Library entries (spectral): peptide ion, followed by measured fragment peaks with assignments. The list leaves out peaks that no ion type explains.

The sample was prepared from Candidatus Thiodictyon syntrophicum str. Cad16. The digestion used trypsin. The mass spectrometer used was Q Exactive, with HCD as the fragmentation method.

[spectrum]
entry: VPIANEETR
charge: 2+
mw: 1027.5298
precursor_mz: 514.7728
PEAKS
m=169.133;h=6 (a2)
m=175.119;h=6 (y1)
m=183.149;h=42 (internal PI-CO)
m=197.128;h=13 (b2)
m=211.144;h=20 (internal PI)
m=276.166;h=22 (y2)
m=282.181;h=3 (internal PIA)
m=315.131;h=3 (internal ANE)
m=405.208;h=5 (y3)
m=465.238;h=58 (y8 2+)
m=648.293;h=22 (y5)
m=719.332;h=100 (y6)
m=832.417;h=51 (y7)
m=929.470;h=26 (y8)
Chance of being right: 0.99

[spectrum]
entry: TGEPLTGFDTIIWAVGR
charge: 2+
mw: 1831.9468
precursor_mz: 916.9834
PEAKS
m=159.076;h=22 (b2)
m=175.119;h=10 (y1)
m=183.149;h=53 (internal PL-CO)
m=211.144;h=42 (internal PL)
m=215.139;h=10 (internal LT)
m=227.102;h=15 (internal EP)
m=232.140;h=39 (y2)
m=284.124;h=10 (internal GEP)
m=288.119;h=15 (b3)
m=294.180;h=21 (internal PLT-H2O)
m=312.191;h=30 (internal PLT)
m=331.208;h=18 (y3)
m=369.213;h=10 (internal PLTG)
m=385.172;h=9 (b4)
m=402.246;h=34 (y4)
m=470.261;h=5 (a5)
m=480.245;h=11 (b5-H2O)
m=498.256;h=16 (b5)
m=588.325;h=48 (y5)
m=599.303;h=10 (b6)
m=631.309;h=14 (internal PLTGFD)
m=701.409;h=43 (y6)
m=764.421;h=23 (y14-H2O 2+)
m=773.425;h=40 (y14 2+)
m=814.497;h=20 (y7)
m=1030.567;h=46 (y9)
m=1177.632;h=30 (y10)
m=1234.659;h=100 (y11)
m=1335.706;h=94 (y12)
m=1448.792;h=15 (y13)
m=1545.837;h=20 (y14)
Chance of being right: 0.99

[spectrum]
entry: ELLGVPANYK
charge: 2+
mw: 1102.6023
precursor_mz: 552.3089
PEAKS
m=129.102;h=4 (y1-H2O)
m=136.075;h=2 (imm(Y))
m=169.097;h=3 (internal PA)
m=171.113;h=2 (internal LG)
m=197.128;h=11 (internal VP)
m=215.138;h=51 (a2)
m=225.122;h=10 (b2-H2O)
m=243.133;h=19 (b2)
m=283.140;h=18 (internal PAN)
m=310.175;h=4 (y2)
m=338.207;h=18 (b3-H2O)
m=395.228;h=12 (b4-H2O)
m=424.217;h=8 (y3)
m=592.308;h=100 (y5)
m=748.398;h=30 (y7)
m=861.484;h=12 (y8)
Chance of being right: 0.99

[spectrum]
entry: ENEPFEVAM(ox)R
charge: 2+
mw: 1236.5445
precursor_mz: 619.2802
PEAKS
m=120.081;h=12 (imm(F))
m=226.082;h=46 (b2-H2O)
m=227.101;h=9 (internal EP)
m=244.092;h=15 (b2)
m=277.118;h=11 (internal FE)
m=329.192;h=12 (y3-CH4SO)
m=374.171;h=11 (internal EPF)
m=393.191;h=37 (y3)
m=428.261;h=9 (y4-CH4SO)
m=492.259;h=41 (y4)
m=557.304;h=8 (y5-CH4SO)
m=621.304;h=26 (y5)
m=704.375;h=14 (y6-CH4SO)
m=768.367;h=11 (y6)
m=801.423;h=100 (y7-CH4SO)
m=865.420;h=66 (y7)
Chance of being right: 0.99